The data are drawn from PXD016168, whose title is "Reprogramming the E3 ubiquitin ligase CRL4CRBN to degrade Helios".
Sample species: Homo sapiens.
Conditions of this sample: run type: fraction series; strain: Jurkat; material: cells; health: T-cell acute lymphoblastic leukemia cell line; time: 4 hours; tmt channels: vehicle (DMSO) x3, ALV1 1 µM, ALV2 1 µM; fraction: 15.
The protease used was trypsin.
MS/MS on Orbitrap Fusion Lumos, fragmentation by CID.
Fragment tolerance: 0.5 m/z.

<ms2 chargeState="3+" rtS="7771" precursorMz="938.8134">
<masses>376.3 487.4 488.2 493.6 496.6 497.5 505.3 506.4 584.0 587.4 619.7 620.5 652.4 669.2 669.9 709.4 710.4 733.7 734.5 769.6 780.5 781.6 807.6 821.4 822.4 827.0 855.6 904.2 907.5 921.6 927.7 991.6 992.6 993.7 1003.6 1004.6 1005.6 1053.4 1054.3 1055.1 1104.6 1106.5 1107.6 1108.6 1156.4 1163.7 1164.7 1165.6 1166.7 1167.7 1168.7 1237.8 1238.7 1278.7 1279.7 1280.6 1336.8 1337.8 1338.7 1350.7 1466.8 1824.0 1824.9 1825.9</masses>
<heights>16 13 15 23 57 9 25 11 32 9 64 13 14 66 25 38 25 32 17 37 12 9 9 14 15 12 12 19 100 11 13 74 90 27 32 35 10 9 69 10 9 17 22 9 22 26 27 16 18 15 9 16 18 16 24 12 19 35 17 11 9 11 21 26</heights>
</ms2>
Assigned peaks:
y1 +K[TMT6plex]: 376.3
y2 +E: 505.3
y3 +F: 652.4
y4 +G: 709.4
y5 +A: 780.5
y7 +PN: 991.6
y7++: 496.6
y8 +D: 1106.5
y9 +G: 1163.7
y10 +D: 1278.7
b5: 587.4
b9: 1003.6
b10 +Y: 1166.7
b10++: 584.0
b11 +A: 1237.8
b12 +V: 1336.8
b12++: 669.2
b13++ +E: 733.7
b17: 1824.0
y2-H2O: 487.4
y17-H2O++: 1004.6
y18-H2O++: 1055.1
y2 isotope: 506.4
b10 isotope: 1167.7
Likeliest peptide: [TMT6plex]-GATGATTTIYAVEADGDPNAGFEK[TMT6plex], probability 0.99
Chemical formula: C117[13C]8H194N28[15N]2O43
Intensity explained: 40%
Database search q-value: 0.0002
Measured neutral mass: 2813.418 Da
Residues whose order the peaks leave open: G1-A5, T6-I9, P18-N19